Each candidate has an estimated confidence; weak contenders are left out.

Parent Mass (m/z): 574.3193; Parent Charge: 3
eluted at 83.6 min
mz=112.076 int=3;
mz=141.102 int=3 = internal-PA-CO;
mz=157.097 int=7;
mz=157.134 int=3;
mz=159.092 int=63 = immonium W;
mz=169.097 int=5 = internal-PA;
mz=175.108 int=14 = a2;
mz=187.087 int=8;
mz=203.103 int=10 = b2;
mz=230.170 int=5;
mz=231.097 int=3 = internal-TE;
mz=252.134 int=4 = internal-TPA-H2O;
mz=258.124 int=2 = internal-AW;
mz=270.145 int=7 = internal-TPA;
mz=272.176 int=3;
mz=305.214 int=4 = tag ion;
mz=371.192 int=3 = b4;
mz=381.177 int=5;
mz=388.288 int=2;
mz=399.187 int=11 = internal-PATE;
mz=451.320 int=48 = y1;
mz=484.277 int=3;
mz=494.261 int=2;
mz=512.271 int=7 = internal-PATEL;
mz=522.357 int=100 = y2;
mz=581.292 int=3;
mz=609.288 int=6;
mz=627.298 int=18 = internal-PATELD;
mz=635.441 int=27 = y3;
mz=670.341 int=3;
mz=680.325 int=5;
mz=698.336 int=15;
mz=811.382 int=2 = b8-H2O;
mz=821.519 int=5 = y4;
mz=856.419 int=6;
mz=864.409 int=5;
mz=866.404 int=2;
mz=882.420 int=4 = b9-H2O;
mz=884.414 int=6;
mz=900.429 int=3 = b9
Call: TTPATELDAWLAK(tmtpro)
ID confidence: 0.99
Elemental formula: C72[13C]7H126N16[15N]2O24; Monoisotopic mass: 1719.9368 Da; Matched intensity: 79%; Protein match: UPF0696 protein C11orf68 homolog (Bles03, Q566Q8); Position in protein: 85-97; Taxon: Rattus norvegicus; Stretches of unproven order: P3-A4, T5-A9

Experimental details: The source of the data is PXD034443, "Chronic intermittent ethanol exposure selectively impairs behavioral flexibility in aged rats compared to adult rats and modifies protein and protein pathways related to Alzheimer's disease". Sample species: Rattus norvegicus. Sample details: material: hippocampus; time: young adult (8 weeks old at start); tmt mix: ethanol gavage and water gavage rats; fraction: 21. Protease: trypsin. Spectrometer: Q Exactive HF.